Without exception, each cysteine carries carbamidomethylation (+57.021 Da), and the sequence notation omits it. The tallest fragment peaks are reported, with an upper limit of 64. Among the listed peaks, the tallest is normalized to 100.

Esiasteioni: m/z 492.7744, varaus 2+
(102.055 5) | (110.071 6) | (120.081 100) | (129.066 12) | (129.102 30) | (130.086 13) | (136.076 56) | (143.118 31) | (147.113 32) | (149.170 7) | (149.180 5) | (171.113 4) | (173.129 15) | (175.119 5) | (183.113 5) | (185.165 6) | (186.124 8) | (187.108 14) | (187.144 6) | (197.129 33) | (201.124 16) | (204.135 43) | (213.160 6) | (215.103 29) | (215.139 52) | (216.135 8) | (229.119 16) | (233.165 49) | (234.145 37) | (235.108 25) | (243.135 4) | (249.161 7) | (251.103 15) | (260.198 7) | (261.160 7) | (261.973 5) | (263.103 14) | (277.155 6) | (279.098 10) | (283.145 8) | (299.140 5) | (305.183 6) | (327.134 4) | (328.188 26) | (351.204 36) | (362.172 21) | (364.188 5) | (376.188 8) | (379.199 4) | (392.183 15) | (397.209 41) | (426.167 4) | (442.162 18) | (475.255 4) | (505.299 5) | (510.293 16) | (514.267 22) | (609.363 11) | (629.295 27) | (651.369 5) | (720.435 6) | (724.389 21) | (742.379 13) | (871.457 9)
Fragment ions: 147.113 -> y1+; 234.145 -> y2+; 397.209 -> y3+; 510.293 -> y4+; 609.363 -> y5+; 305.183 -> y5++; 724.389 -> y6+; 871.457 -> y7+; 261.160 -> b2+; 376.188 -> b3+; 475.255 -> b4+; 129.102 -> y1-H2O+; 130.086 -> y1-NH3+; 216.135 -> y2-H2O+; 379.199 -> y3-H2O+; 233.165 -> a2+; 328.188 -> internal DVL; 362.172 -> internal FDV; 364.188 -> internal LYS; 120.081 -> F immonium; 136.076 -> Y immonium
Proposed peptide: LFDVLYSK
Match probability: 0.99
Mods: none | Molecular formula: C48H73N9O13 | Precursor mass error: +1.5 ppm | Explained intensity: 46% | Source protein: Disulfide isomerase (HMPREF0397_0026, D5R9Z1) | Location: 145-152 | Measured neutral mass: 983.534 Da | Residues the ladder does not order: none

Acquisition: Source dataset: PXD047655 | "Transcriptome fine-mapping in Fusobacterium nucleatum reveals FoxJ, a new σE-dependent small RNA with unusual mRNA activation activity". The analysed material came from Fusobacterium nucleatum subsp. nucleatum ATCC 23726. Sample details: strain: ATCC 23726; material: cells; genome: NZ_CP028109.1. The digestion used trypsin. For these measurements the instrument was Orbitrap Fusion and fragmentation was done by HCD.